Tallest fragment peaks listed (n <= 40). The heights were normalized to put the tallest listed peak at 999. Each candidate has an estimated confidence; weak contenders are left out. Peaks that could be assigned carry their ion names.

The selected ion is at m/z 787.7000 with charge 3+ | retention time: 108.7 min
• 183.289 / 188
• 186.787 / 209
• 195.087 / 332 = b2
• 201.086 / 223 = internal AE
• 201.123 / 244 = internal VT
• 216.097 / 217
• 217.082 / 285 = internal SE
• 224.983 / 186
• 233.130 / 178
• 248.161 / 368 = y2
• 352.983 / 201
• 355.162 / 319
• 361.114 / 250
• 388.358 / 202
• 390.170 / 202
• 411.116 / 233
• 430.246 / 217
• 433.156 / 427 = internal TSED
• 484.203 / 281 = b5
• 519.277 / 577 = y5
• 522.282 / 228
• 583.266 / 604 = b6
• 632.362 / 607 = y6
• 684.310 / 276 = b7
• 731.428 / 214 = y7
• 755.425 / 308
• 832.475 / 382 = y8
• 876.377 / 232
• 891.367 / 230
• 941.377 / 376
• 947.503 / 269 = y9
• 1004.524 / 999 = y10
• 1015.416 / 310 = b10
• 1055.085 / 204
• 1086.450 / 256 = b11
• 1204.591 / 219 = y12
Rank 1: GHGTMVTSEDAAAEGDTVIGDVTK
P(correct): 0.99
Next best: none close
Modified residues: none | Explained intensity: 62% | Cleavages seen: 14 of 23 | Protein: Trigger factor (tig, Q8KB57) | Residues: 146-169 | Protein's organism: Chlorobaculum tepidum | Neutral mass: 2360.078 Da | Order taken from the database: G1-H2, G3-M5, S8-D10, A13-E14, G20-V22, T23-K24

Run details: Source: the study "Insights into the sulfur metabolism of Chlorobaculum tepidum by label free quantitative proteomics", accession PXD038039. Sample: Chlorobaculum tepidum TLS. Label-free proteomics of the green sulfur bacterium Chlorobaculum tepidum at different metabolic states: sulfur production (10 h), start (20 h) and end (40 h) of sulfur consumption after incubation. Whole cell lysates and purified extracellular sulfur globules were analysed. Experimental condition: material: whole cell lysate; time: 40 hours post incubation. Proteolytic enzyme: trypsin. Fragmentation = HCD.